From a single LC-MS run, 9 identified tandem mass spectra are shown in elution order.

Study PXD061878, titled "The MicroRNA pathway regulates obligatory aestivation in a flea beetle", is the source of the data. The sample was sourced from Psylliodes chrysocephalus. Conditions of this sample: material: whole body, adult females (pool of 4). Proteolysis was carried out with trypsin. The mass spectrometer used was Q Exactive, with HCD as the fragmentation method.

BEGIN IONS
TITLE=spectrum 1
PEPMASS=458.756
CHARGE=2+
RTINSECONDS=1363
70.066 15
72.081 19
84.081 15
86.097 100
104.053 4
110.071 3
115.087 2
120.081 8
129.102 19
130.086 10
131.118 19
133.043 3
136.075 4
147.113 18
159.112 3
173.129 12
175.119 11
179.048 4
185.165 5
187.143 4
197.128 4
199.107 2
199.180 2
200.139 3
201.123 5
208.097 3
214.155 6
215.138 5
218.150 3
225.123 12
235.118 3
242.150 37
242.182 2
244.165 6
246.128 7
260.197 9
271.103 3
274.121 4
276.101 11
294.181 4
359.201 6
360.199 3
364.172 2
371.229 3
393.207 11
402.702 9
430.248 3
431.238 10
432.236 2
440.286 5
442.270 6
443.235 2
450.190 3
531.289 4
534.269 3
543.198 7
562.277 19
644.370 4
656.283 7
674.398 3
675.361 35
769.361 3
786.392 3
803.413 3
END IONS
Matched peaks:
y1 +R: 175.119
y3 +NA: 360.199
y4 +A: 431.238
y5 +M: 562.277
y6 +I: 675.361
y7 +Q: 803.413
b2 +IQ: 242.150
y7-NH3: 786.392
b2-NH3: 225.123
a2: 214.155
Imm-L/I: 86.097
Imm-M: 104.053
First choice: IQIMANAR
P(correct): 99%

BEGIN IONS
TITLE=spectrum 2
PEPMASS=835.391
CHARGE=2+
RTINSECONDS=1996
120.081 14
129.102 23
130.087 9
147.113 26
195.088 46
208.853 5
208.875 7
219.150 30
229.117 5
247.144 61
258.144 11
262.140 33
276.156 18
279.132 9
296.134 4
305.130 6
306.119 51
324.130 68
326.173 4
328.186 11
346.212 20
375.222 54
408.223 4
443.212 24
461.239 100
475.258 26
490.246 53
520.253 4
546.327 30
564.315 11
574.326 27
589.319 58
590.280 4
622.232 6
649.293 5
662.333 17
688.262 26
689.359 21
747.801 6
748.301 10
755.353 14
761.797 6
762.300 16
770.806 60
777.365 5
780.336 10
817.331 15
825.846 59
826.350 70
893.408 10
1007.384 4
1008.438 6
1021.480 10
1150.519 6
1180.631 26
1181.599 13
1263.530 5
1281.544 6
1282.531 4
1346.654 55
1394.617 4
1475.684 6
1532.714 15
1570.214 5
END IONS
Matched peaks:
y1 +K: 147.113
y2 +E: 276.156
y6: 662.333
y7 +D: 777.365
y9 +ML: 1021.480
y10 +E: 1150.519
y12 +PV: 1346.654
y13 +E: 1475.684
y14 +G: 1532.714
b2 +HG: 195.088
b3 +E: 324.130
b5 +PV: 520.253
b6 +E: 649.293
b7 +M: 780.336
b8 +L: 893.408
b9 +D: 1008.438
b12 +GDT: 1281.544
b13 +I: 1394.617
y1-H2O: 129.102
y1-NH3: 130.087
y2-H2O: 258.144
b3-H2O: 306.119
b12-H2O: 1263.530
a3: 296.134
internal EPV: 326.173
First choice: HGEPVEMLDGDTIEK
P(correct): 99%

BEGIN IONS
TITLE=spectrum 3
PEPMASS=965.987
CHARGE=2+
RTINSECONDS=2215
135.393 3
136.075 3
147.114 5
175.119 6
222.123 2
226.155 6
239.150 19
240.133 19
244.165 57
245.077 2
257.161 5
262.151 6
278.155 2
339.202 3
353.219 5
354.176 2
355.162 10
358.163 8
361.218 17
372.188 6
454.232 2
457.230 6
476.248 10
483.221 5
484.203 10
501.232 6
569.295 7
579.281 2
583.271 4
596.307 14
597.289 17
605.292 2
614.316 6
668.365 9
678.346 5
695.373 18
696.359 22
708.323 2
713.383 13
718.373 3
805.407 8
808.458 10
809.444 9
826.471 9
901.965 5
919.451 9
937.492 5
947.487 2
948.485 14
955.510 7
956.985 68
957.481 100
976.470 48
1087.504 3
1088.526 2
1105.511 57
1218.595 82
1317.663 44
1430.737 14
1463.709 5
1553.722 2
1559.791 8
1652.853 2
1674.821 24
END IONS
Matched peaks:
y1 +R: 175.119
y2 +S: 262.151
y3 +V: 361.218
y4 +D: 476.248
y5 +E: 605.292
y6 +L: 718.373
y7 +S: 805.407
y8 +N: 919.451
y9 +G: 976.470
y10 +E: 1105.511
y11 +I: 1218.595
y12 +V: 1317.663
y13 +L: 1430.737
y14 +E: 1559.791
y15 +D: 1674.821
y16++ +K: 901.965
b2 +QK: 257.161
b3 +D: 372.188
b4 +E: 501.232
b5 +L: 614.316
b6 +V: 713.383
b7 +I: 826.471
b8 +E: 955.510
y10-H2O: 1087.504
b2-H2O: 239.150
b2-NH3: 240.133
b3-H2O: 354.176
b3-NH3: 355.162
b4-H2O: 483.221
b4-NH3: 484.203
b5-H2O: 596.307
b5-NH3: 597.289
b6-H2O: 695.373
b6-NH3: 696.359
b7-H2O: 808.458
b7-NH3: 809.444
b8-H2O: 937.492
b14-NH3: 1553.722
p-H2O++: 956.985
p-NH3++: 957.481
internal DE: 245.077
internal DEL: 358.163
internal DELV: 457.230
First choice: QKDELVIEGNSLEDVSR
P(correct): 99%

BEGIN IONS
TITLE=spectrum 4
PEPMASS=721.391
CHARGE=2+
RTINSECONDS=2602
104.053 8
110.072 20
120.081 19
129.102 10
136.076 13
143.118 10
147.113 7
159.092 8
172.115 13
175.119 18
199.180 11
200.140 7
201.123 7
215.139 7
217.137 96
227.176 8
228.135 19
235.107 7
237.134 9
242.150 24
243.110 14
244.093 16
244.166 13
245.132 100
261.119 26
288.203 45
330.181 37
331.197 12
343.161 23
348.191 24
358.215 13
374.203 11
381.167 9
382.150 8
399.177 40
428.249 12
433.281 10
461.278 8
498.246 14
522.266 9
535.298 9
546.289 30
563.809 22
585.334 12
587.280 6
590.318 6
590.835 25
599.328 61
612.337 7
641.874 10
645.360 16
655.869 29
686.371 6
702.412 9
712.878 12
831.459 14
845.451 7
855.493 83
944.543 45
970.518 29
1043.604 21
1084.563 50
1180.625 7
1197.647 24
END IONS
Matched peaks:
y1 +K: 147.113
y2 +P: 244.166
y3 +S: 331.197
y5 +SQ: 546.289
y6 +V: 645.360
y8 +PI: 855.493
y8++: 428.249
y9 +D: 970.518
y10 +N: 1084.563
y11 +I: 1197.647
y11++: 599.328
y12++ +L: 655.869
b2 +ML: 245.132
b3 +I: 358.215
b5 +ND: 587.280
y1-H2O: 129.102
y11-H2O++: 590.318
a2: 217.137
p-NH3++: 712.878
internal LI-CO: 199.180
internal IN-CO: 200.140
internal LI: 227.176
internal IN: 228.135
internal IND: 343.161
internal PIVSQS: 612.337
Imm-M: 104.053
First choice: MLINDPIVSQSPK
P(correct): 99%

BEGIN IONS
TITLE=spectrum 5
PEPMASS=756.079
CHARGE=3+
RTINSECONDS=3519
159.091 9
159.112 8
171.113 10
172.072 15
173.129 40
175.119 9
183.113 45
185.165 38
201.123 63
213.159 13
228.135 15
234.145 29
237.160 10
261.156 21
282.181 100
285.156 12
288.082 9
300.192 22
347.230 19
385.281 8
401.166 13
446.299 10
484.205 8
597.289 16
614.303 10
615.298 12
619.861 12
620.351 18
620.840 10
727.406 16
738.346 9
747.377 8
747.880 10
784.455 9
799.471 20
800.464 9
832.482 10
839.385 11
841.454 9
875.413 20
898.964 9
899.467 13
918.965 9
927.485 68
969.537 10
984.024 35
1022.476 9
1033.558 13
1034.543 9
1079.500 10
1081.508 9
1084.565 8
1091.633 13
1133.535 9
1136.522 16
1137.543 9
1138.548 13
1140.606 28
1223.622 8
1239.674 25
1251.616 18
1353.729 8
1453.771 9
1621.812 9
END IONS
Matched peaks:
y2 +SK: 234.145
y3 +I: 347.230
y4 +V: 446.299
y8: 832.482
y9 +H: 969.537
y11 +GN: 1140.606
y12 +V: 1239.674
y14++ +TI: 727.406
y16++ +DI: 841.454
y17++ +D: 898.964
y18++ +G: 927.485
y19++ +I: 984.024
y20++ +V: 1033.558
b2 +VT: 201.123
b3 +V: 300.192
y18-NH3++: 918.965
b2-H2O: 183.113
b3-H2O: 282.181
a2: 173.129
internal IG: 171.113
internal GN: 172.072
internal VI-CO: 185.165
internal VI: 213.159
internal GDD: 288.082
internal IGDD: 401.166
y17++ isotope: 899.467
First choice: VTVIGDDITIVGNHGSEIVISK
P(correct): 99%

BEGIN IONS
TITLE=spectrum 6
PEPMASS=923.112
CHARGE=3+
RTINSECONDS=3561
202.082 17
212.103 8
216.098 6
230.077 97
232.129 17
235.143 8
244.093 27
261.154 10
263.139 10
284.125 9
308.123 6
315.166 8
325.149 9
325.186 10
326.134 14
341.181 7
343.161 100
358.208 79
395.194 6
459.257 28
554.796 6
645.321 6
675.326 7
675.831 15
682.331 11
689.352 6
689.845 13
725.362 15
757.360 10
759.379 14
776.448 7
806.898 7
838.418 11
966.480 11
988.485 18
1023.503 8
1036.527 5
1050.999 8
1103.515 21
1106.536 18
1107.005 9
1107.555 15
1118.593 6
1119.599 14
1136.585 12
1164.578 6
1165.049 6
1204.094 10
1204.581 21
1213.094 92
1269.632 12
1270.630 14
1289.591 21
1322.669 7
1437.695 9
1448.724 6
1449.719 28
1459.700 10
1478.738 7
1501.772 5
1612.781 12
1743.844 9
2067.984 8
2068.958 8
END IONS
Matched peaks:
y2 +NK: 261.154
y3 +P: 358.208
y4 +T: 459.257
y6 +NW: 759.379
y8 +TQ: 988.485
y9 +D: 1103.515
y10 +W: 1289.591
y12 +GL: 1459.700
y15 +GVQ: 1743.844
y18++ +GYH: 1050.999
y21++ +PVQ: 1213.094
y22++ +L: 1269.632
b2 +ND: 230.077
b3 +L: 343.161
b14: 1478.738
y3-NH3: 341.181
y21-NH3++: 1204.581
b3-H2O: 325.149
b3-NH3: 326.134
a2: 202.082
a3: 315.166
internal PN: 212.103
internal PVQ: 325.186
internal PVQGYH: 682.331
First choice: NDLPVQGYHGVQGLWDTQNWTPNK
P(correct): 99%

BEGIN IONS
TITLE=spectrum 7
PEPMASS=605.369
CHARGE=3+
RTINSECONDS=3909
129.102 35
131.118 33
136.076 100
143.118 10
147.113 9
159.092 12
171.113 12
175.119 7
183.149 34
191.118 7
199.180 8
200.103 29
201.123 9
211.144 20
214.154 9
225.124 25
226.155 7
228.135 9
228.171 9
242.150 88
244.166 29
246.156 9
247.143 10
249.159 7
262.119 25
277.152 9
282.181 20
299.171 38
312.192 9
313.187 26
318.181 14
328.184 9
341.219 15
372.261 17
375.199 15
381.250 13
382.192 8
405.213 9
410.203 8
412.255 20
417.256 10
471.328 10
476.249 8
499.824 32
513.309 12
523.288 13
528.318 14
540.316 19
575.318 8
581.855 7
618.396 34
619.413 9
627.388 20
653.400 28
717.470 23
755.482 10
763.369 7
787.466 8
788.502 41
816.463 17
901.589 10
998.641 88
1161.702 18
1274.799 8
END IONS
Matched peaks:
y1 +K: 147.113
y2 +P: 244.166
y3 +K: 372.261
y4 +V: 471.328
y5 +F: 618.396
y6 +V: 717.470
y7 +A: 788.502
y8 +I: 901.589
y9 +P: 998.641
y9++: 499.824
y10 +Y: 1161.702
y11 +L: 1274.799
b2 +LQ: 242.150
b3 +V: 341.219
b4 +A: 412.255
b5 +Q: 540.316
b6 +L: 653.400
b7 +Y: 816.463
y1-H2O: 129.102
y2-H2O: 226.155
b2-NH3: 225.124
b5-NH3: 523.288
a2: 214.154
internal VA-CO: 143.118
internal VA: 171.113
internal PI-CO: 183.149
internal AQ: 200.103
internal PI: 211.144
internal QV: 228.135
internal VK: 228.171
internal VF: 247.143
internal PIA: 282.181
internal QVA: 299.171
internal AQL: 313.187
internal AVF: 318.181
internal PIAV: 381.250
internal QLY: 405.213
internal AQLY: 476.249
internal PIAVF: 528.318
internal PIAVFV: 627.388
Imm-Y: 136.076
First choice: LQVAQLYPIAVFVKPK
P(correct): 99%

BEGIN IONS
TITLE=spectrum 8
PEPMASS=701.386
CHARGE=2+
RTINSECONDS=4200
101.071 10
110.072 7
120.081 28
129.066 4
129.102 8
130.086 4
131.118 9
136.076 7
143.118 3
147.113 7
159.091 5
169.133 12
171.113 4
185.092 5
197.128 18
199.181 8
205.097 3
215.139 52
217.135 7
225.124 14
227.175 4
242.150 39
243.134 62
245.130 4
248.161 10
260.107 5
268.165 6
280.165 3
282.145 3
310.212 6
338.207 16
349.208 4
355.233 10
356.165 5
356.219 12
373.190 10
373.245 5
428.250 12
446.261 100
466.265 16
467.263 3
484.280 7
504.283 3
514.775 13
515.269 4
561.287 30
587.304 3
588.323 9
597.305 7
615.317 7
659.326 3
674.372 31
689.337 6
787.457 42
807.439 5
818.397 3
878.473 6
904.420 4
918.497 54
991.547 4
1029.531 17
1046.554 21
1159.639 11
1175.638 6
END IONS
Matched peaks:
y1 +K: 147.113
y2 +T: 248.161
y3 +T: 349.208
y4 +P: 446.261
y5 +D: 561.287
y6 +I: 674.372
y7 +L: 787.457
y8 +M: 918.497
y9 +Q: 1046.554
y10 +L: 1159.639
b2 +EL: 243.134
b3 +L: 356.219
b4 +Q: 484.280
b5 +M: 615.317
y1-H2O: 129.102
y1-NH3: 130.086
y4-H2O: 428.250
y9-NH3: 1029.531
y9-H2O++: 514.775
y9-NH3++: 515.269
b2-H2O: 225.124
b3-H2O: 338.207
b4-H2O: 466.265
b5-H2O: 597.305
a2: 215.139
internal LL-CO: 199.181
internal ML-CO: 217.135
internal LL: 227.175
internal LQ: 242.150
internal ML: 245.130
internal QM: 260.107
internal LLQ: 355.233
internal LQM: 373.190
Imm-Q: 101.071
First choice: ELLQMLIDPTTK
P(correct): 99%

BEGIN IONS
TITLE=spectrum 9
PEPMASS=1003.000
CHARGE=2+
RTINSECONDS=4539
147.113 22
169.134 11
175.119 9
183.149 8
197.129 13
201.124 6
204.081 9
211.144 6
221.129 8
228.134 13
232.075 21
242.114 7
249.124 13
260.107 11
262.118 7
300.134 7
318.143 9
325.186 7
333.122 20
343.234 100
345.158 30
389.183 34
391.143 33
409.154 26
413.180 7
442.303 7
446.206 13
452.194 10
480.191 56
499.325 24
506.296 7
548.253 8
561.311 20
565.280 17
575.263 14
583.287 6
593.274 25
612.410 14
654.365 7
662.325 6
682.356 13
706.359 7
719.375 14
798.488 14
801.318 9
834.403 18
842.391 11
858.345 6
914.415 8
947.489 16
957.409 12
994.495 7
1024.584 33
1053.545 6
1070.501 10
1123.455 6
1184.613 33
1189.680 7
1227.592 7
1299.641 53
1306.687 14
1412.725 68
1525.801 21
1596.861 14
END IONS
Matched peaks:
y1 +K: 147.113
y3 +PV: 343.234
y4 +V: 442.303
y5 +G: 499.325
y6 +L: 612.410
y7 +W: 798.488
y9 +PE: 1024.584
y10 +C(cam): 1184.613
y11 +D: 1299.641
y12 +L: 1412.725
y13 +I: 1525.801
b2 +FT: 249.124
b3 +C(cam): 409.154
b4 +A: 480.191
b5 +I: 593.274
b6 +L: 706.359
b3-H2O: 391.143
b5-H2O: 575.263
a2: 221.129
a4: 452.194
a5: 565.280
p-NH3++: 994.495
internal VP-CO: 169.134
internal VP: 197.129
internal C(cam)A-CO: 204.081
internal C(cam)A: 232.075
internal TC(cam)A: 333.122
internal C(cam)AI: 345.158
internal PEW: 413.180
internal TC(cam)AI: 446.206
internal PEWLG: 583.287
internal PEWLGV: 682.356
First choice: FTC(cam)AILDC(cam)PEWLGVPVK
P(correct): 99%